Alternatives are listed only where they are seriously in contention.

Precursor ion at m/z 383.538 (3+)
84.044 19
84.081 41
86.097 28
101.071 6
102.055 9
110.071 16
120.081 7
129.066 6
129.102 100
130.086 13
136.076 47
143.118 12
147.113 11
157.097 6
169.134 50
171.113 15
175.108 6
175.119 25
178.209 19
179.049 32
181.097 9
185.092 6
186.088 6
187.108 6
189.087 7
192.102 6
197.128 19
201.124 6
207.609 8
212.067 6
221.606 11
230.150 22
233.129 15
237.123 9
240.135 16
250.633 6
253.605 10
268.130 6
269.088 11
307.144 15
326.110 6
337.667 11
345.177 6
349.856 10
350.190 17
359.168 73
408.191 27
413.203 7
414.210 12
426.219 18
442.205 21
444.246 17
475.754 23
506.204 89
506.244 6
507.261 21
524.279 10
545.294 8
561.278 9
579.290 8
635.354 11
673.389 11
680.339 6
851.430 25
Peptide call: TPVSEKVTKC[Carbamidomethyl] (confidence 0.99)
Elemental formula: C48H85N13O17S
Fragment ions:
84.044 19 immonium E-18
84.081 41 immonium K-17
86.097 28 unassigned
101.071 6 unassigned
102.055 9 immonium E
110.071 16 unassigned
120.081 7 unassigned
129.066 6 unassigned
129.102 100 unassigned
130.086 13 unassigned
136.076 47 unassigned
143.118 12 unassigned
147.113 11 unassigned
157.097 6 unassigned
169.134 50 unassigned
171.113 15 a2
175.108 6 unassigned
175.119 25 unassigned
178.209 19 unassigned
179.049 32 y1
181.097 9 b2-18
185.092 6 unassigned
186.088 6 unassigned
187.108 6 unassigned
189.087 7 unassigned
192.102 6 unassigned
197.128 19 unassigned
201.124 6 unassigned
207.609 8 unassigned
212.067 6 unassigned
221.606 11 unassigned
230.150 22 unassigned
233.129 15 unassigned
237.123 9 unassigned
240.135 16 unassigned
250.633 6 unassigned
253.605 10 unassigned
268.130 6 unassigned
269.088 11 unassigned
307.144 15 y2
326.110 6 unassigned
337.667 11 unassigned
345.177 6 unassigned
349.856 10 y9^3+
350.190 17 unassigned
359.168 73 unassigned
408.191 27 y3
413.203 7 unassigned
414.210 12 unassigned
426.219 18 y7^2+
442.205 21 unassigned
444.246 17 unassigned
475.754 23 y8^2+
506.204 89 unassigned
506.244 6 unassigned
507.261 21 y4
524.279 10 y9^2+
545.294 8 unassigned
561.278 9 unassigned
579.290 8 unassigned
635.354 11 y5
673.389 11 unassigned
680.339 6 unassigned
851.430 25 y7

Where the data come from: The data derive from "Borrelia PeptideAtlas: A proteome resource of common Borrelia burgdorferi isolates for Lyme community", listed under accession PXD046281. The sample was taken from Borreliella burgdorferi. Sample details: run type: fraction series; strain: B31-5A4; extract: total proteome, high pH reversed-phase fractionation; fraction: fraction 11.